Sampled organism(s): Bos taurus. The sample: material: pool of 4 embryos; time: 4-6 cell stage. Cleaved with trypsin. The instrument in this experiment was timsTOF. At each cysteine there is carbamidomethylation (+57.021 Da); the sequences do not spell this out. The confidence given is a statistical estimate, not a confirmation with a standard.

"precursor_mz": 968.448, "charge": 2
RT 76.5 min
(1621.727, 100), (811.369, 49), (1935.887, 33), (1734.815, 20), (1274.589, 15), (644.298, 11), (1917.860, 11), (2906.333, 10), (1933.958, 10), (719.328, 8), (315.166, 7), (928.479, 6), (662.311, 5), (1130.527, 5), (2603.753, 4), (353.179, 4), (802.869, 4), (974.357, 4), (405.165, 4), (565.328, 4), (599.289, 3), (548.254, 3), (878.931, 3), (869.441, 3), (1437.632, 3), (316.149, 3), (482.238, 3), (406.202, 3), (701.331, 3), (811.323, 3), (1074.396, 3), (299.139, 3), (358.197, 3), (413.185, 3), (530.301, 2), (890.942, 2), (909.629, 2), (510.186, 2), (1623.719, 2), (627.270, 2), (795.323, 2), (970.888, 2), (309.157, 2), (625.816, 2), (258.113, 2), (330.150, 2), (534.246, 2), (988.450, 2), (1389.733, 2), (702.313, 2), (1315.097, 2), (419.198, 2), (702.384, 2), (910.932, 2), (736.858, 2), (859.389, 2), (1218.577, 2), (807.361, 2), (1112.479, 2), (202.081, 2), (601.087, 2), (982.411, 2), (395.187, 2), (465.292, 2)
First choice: SNLPSYGSSDTDFTGLFK (good, 90%)
Theoretical neutral mass: 1934.8898 Da | Bonds covered: 8 of 17 | Species: Bos taurus | Stretches of unproven order: S1-N2, P4-S5, S9-D10, T11-F13, T14-K18
Peak annotations: 1621.727 = y(15), 811.369 = y(15)²⁺, 1935.887 = p, 1734.815 = y(16), 1274.589 = y(12), 644.298 = b(6)-H2O, 719.328 = b(7), 315.166 = b(3), 928.479 = y(8), 662.311 = b(6), 1130.527 = y(10), 802.869 = y(15)-NH3²⁺, 565.328 = y(5), 1437.632 = y(13), 701.331 = b(7)-H2O, 702.313 = b(7)-NH3, 859.389 = y(16)-NH3²⁺, 202.081 = b(2), 395.187 = b(4)-NH3